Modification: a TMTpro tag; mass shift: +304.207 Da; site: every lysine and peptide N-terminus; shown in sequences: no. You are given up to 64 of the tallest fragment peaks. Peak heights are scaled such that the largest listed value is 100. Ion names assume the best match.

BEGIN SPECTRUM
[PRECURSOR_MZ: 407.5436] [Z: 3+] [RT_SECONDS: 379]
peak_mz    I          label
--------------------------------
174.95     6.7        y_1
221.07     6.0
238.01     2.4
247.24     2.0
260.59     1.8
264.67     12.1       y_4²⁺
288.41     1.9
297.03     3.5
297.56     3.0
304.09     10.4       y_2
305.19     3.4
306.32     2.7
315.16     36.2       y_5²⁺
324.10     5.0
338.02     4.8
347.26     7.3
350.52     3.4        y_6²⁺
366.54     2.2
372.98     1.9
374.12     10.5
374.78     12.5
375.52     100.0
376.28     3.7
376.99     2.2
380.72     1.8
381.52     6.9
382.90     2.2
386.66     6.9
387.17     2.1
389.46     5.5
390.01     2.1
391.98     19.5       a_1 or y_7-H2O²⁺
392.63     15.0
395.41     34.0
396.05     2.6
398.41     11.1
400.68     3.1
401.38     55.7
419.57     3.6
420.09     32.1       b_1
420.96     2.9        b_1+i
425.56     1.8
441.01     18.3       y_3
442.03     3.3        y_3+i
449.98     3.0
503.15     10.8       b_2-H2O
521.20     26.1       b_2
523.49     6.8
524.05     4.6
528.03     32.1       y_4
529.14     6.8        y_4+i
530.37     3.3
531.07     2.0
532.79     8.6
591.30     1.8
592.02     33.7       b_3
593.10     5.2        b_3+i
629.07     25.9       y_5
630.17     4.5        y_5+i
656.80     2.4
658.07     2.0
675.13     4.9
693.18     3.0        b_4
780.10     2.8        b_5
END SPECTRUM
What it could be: {"DTATSHER": "99%"}
Modifications: only the fixed ones
Elemental formula: C43[13C]7H82N14[15N]2O19
Calculated mass: 1219.6118 Da
Error: -2.3 ppm
Share of listed intensity explained: 44%
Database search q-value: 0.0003
Precursor neutral mass: 1219.609 Da
Order taken from the database: none

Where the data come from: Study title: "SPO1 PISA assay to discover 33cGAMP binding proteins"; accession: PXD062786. Species: Bacillus phage SPO1. Infected lysate plus ligand (200 µM) heated 48–58 °C; soluble fraction reduced, alkylated, precipitated, trypsin/LysC digested, TMTpro 16-plex labelled, pooled, high-pH fractionated (6); Orbitrap Eclipse with FAIMS, 180-min nanoLC, SPS-MS3 quantification. The sample: material: phage-infected cell lysate; extract: soluble protein after heat treatment (PISA); multiplexed conditions: buffer control, 3′3′-cGAMP 200 µM, 3′3′-cGG 200 µM; heat gradient 48–58 °C. Proteolytic enzyme: trypsin. Acquisition: CID on Orbitrap Eclipse. Fragments were measured at unit resolution, so match them within 0.5 m/z.